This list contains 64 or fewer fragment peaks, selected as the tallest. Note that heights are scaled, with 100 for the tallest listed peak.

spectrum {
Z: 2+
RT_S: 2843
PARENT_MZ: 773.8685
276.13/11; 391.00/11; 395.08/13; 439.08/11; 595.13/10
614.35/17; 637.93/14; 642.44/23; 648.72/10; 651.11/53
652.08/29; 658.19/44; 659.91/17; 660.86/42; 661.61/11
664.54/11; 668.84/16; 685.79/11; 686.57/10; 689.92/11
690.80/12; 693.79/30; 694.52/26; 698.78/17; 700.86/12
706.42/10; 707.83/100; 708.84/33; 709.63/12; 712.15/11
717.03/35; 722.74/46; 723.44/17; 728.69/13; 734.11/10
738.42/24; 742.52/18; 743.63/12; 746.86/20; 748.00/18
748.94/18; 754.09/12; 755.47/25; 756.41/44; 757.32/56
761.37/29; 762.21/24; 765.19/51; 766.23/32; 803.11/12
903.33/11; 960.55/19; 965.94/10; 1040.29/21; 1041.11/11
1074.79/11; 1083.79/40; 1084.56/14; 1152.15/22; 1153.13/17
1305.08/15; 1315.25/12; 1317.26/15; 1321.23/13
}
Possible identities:
#1 LISDGSGAHAGWYVN, confident
Modified residues: none
Elemental formula: C69H99N19O22
Monoisotopic mass: 1545.7212 Da
Precursor error: +0.8 ppm
Explained intensity: 15%
Backbone bonds with an ion: 3 of 14
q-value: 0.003
Neutral mass: 1545.722 Da
Stretches of unproven order: S3-W12, Y13-V14
Labelled peaks:
ion	m/z
y3+	395.08
y13++	660.86
b14++	707.83
parent-H2O++	765.19

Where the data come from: The protease here was trypsin. Fragmented by CID. The fragment scans are low resolution (about ±0.5 m/z).